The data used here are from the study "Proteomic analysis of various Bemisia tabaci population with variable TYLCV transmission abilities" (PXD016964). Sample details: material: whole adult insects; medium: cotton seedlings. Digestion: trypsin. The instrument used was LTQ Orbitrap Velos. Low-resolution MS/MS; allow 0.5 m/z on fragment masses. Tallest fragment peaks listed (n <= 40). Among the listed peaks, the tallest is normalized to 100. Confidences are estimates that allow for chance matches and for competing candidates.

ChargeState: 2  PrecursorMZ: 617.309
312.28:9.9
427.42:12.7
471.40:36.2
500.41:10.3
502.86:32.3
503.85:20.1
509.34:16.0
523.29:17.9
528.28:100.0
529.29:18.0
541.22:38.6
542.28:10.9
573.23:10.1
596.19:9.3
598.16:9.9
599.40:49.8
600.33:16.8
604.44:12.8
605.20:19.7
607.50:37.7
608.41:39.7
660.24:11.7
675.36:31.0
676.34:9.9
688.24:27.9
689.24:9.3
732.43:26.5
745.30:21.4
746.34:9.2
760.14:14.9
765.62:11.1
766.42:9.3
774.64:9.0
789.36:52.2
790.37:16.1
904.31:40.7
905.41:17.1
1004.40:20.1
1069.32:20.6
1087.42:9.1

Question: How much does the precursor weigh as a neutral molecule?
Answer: Multiplying (m/z − 1.00728) by 2 gives a neutral mass of 1232.603 Da.

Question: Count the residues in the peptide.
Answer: It has 12 residues.

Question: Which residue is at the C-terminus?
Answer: Lysine (K).

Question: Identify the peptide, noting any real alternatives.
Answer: ESIDGGFGPNIK (99%)

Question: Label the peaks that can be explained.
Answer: 528.28: y5; 789.36: y8; 904.31: y9; 608.41: p-H2O++; 541.22: b6-H2O; 471.40: y4; 675.36: y6; 688.24: b7-H2O; 732.43: y7; 745.30: b8-H2O; 529.29: y5 iso1; 905.41: y9 iso1; 790.37: y8 iso1; 509.34: y10++; 542.28: b6-H2O iso1; 500.41: y10-H2O++; 676.34: y6 iso1; 689.24: b7-H2O iso1; 746.34: b8-H2O iso1; 1087.42: b11

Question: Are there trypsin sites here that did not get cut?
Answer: No missed cleavages.